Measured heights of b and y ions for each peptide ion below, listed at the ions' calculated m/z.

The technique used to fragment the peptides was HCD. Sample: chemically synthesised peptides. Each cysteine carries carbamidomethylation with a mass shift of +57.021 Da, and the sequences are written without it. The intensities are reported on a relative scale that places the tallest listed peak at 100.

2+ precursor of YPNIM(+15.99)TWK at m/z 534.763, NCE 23
453.231; 100% = y7++
808.402; 26% = y6+
905.455; 18% = y7+
261.123; 10% = b2+
581.275; 7% = y4+
404.705; 6% = y6++
694.359; 5% = y5+
147.113; 3% = y1+
434.240; 3% = y3+
375.166; 3% = b3+
922.413; 2% = b7+
488.250; 2% = b4+
635.286; 2% = b5+
333.192; 1% = y2+
736.333; 1% = b6+

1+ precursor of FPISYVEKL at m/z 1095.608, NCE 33
707.376; 100% = b6+
608.308; 91% = b5+
245.128; 89% = b2+
836.419; 84% = b7+
445.245; 78% = b4+
738.403; 74% = y6+
964.514; 67% = b8+
260.197; 63% = y2+
358.213; 55% = b3+
651.371; 41% = y5+
488.308; 40% = y4+
389.239; 40% = y3+
948.540; 32% = y8+
851.487; 10% = y7+

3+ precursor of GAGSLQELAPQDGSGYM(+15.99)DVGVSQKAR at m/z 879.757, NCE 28
905.923; 100% = y17++
941.442; 43% = y18++
997.984; 17% = y19++
745.432; 14% = y7+
1062.505; 13% = y20++
827.426; 10% = b9+
844.500; 10% = y8+
589.342; 9% = y5+
1126.534; 9% = y21++
735.854; 8% = y14++
273.119; 7% = b4+
386.203; 7% = b5+
756.389; 6% = b8+
793.367; 6% = y15++
643.305; 5% = b7+
959.527; 5% = y9+
1470.701; 4% = y14+
514.262; 4% = b6+
246.156; 3% = y2+
857.397; 3% = y16++
1106.562; 3% = y10+
175.119; 3% = y1+
422.754; 3% = y8++
663.827; 3% = y12++
129.066; 2% = b2+
186.087; 2% = b3+
374.251; 2% = y3+
1183.076; 2% = y22++
1326.647; 2% = y12+
373.219; 2% = y7++
688.410; 2% = y6+
502.310; 2% = y4+
1810.839; 2% = y17+
635.316; 1% = y11++
707.343; 1% = y13++
1413.679; 1% = y13+
1585.728; 1% = y15+
553.785; 1% = y10++

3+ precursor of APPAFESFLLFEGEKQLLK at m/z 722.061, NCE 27
998.543; 100% = y17++
169.097; 28% = b2+
914.498; 9% = y15++
944.541; 7% = y8+
1091.609; 6% = y9+
950.017; 6% = y16++
815.499; 5% = y7+
1204.694; 3% = y10+
147.113; 3% = y1+
260.197; 3% = y2+
337.187; 3% = b4+
266.150; 3% = b3+
840.964; 3% = y14++
546.308; 3% = y9++
776.443; 2% = y13++
484.255; 2% = b5+
1047.069; 2% = y18++
1317.778; 2% = y11+
629.434; 2% = y5+
373.281; 1% = y3+
832.422; 1% = b15++
960.483; 1% = b9+
1073.567; 1% = b10+
501.340; 1% = y4+
613.298; 1% = b6+
408.253; 1% = y7++

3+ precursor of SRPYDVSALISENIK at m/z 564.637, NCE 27
703.398; 100% = y6+
590.314; 96% = y5+
876.421; 76% = b8+
989.505; 41% = b9+
816.483; 37% = y7+
619.283; 27% = b5+
718.352; 24% = b6+
805.384; 21% = b7+
438.714; 17% = b8++
495.256; 16% = b9++
887.520; 15% = y8+
403.196; 14% = b7++
503.282; 12% = y4+
352.203; 11% = y6++
974.552; 11% = y9+
374.240; 6% = y3+
408.745; 6% = y7++
359.680; 5% = b6++
147.113; 5% = y1+
551.798; 3% = b10++
260.197; 3% = y2+
244.140; 2% = b2+
595.314; 2% = b11++
310.145; 2% = b5++
444.263; 1% = y8++

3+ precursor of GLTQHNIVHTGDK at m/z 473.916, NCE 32
557.268; 100% = y5+
510.765; 86% = y9++
625.318; 71% = y11++
420.209; 62% = y4+
147.113; 57% = y1+
171.113; 40% = b2+
656.336; 37% = y6+
883.463; 33% = y8+
279.138; 28% = y5++
319.161; 23% = y3+
651.321; 22% = b6+
769.420; 19% = y7+
764.405; 18% = b7+
637.318; 16% = b12++
1020.522; 14% = y9+
262.140; 9% = y2+

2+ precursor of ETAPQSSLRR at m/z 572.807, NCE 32
422.243; 100% = y7++
175.119; 87% = y1+
508.286; 77% = y9++
457.762; 45% = y8++
843.480; 26% = y7+
970.495; 19% = b9+
231.098; 9% = b2+
746.427; 6% = y6+
618.368; 5% = y5+